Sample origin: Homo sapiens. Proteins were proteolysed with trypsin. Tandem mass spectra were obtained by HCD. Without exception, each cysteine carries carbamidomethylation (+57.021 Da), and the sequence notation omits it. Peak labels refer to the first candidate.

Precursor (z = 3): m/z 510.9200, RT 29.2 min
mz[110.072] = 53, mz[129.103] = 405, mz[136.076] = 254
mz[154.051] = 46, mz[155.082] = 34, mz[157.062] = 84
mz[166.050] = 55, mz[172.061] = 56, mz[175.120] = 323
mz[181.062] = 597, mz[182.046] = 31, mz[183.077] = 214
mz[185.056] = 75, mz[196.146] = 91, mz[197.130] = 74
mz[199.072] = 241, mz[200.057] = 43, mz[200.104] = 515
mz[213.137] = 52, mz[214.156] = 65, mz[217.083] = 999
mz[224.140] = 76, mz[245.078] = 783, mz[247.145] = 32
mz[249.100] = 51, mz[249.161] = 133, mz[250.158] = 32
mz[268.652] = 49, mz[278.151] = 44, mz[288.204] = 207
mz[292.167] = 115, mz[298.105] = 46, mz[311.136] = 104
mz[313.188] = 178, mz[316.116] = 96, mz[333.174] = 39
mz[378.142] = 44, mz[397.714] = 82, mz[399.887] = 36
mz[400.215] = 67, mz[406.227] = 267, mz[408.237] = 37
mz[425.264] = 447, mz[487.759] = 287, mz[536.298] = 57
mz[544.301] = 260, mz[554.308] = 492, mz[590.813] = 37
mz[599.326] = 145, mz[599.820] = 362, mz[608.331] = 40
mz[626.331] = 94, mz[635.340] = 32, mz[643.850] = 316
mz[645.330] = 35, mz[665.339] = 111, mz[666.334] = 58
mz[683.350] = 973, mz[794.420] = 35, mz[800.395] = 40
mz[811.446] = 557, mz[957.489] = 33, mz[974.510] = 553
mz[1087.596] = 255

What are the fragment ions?
175.120 y_1 +R; 288.204 y_2 +L; 425.264 y_3 +H; 213.137 y_3^2; 554.308 y_4 +E; 683.350 y_5 +E; 811.446 y_6 +K; 406.227 y_6^2; 974.510 y_7 +Y; 487.759 y_7^2; 1087.596 y_8 +L; 544.301 y_8^2; 608.331 y_9^2 +Q; 643.850 y_10^2 +A; 245.078 b_2 +DE; 316.116 b_3 +A; 408.237 y_3-NH3; 536.298 y_4-H2O; 268.652 y_4-H2O^2; 665.339 y_5-H2O; 333.174 y_5-H2O^2; 794.420 y_6-NH3; 397.714 y_6-NH3^2; 957.489 y_7-NH3; 599.326 y_9-H2O^2; 599.820 y_9-NH3^2; 635.340 y_10-NH3^2; 298.105 b_3-H2O; 217.083 a_2; 200.104 AQ internal; 292.167 YK internal; 313.188 AQL internal; 110.072 H immonium; 136.076 Y immonium

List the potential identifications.
DEAQLYKEEHLR
Confidence: 0.90

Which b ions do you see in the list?
b2 and b3.

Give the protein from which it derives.
Exocyst complex component 3 (EXOC3, O60645), residues 467 to 478.

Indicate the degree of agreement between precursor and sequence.
The calculated m/z is 510.9231, so the error is -6.0 ppm.